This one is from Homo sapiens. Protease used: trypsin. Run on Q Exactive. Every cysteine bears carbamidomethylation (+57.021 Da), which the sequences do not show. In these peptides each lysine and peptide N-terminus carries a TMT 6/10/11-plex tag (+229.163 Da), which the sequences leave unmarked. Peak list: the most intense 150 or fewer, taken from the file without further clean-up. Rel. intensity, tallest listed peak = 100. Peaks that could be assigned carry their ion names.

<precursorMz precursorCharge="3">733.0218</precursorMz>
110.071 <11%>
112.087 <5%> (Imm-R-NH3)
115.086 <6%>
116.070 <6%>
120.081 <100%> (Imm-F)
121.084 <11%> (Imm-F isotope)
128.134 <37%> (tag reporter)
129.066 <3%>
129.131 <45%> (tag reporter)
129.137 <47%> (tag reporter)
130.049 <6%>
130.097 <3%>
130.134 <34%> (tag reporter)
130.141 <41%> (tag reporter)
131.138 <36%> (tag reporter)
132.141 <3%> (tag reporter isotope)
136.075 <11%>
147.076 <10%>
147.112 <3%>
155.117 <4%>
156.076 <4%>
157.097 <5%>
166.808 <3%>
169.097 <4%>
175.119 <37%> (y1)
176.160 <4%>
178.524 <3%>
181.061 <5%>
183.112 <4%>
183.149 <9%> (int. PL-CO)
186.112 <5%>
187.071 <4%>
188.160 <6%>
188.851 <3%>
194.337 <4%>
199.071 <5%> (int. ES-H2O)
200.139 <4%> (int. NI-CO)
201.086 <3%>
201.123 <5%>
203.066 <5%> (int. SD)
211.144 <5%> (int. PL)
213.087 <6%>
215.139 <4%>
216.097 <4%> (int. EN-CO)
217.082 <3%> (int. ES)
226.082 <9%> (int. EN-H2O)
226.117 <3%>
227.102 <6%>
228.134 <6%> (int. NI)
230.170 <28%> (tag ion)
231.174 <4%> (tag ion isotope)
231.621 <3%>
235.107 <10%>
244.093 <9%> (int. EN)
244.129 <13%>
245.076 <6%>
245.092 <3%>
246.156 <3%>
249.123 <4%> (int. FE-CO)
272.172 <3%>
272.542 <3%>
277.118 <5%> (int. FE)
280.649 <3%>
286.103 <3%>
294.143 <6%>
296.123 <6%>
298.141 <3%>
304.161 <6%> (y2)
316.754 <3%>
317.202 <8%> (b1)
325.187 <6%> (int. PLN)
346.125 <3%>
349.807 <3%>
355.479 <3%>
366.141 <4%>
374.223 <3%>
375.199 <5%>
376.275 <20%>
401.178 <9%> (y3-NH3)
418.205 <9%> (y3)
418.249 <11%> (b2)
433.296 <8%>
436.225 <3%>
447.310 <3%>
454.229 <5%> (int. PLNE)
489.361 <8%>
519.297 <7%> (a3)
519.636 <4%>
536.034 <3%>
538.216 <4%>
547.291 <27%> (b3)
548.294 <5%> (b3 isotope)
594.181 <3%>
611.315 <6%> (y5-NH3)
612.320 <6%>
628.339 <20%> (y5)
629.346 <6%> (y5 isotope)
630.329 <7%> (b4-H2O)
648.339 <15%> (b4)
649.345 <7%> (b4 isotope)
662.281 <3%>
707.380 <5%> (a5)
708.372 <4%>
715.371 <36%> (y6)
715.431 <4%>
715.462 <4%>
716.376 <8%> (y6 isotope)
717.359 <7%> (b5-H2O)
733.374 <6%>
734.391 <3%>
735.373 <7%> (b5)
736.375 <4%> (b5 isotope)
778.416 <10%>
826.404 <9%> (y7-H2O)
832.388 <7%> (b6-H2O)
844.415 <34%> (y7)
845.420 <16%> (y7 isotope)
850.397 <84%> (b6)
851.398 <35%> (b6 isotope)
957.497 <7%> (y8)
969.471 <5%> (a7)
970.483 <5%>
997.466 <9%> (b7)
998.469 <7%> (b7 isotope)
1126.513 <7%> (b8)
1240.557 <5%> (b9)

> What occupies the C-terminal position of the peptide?
R = arginine.

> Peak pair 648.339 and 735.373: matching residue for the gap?
Delta = 87.034; match: serine (S) (residue mass 87.032).

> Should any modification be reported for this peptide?
No reportable modification.

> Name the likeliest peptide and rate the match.
1) STETSDFENIESPLNER	99%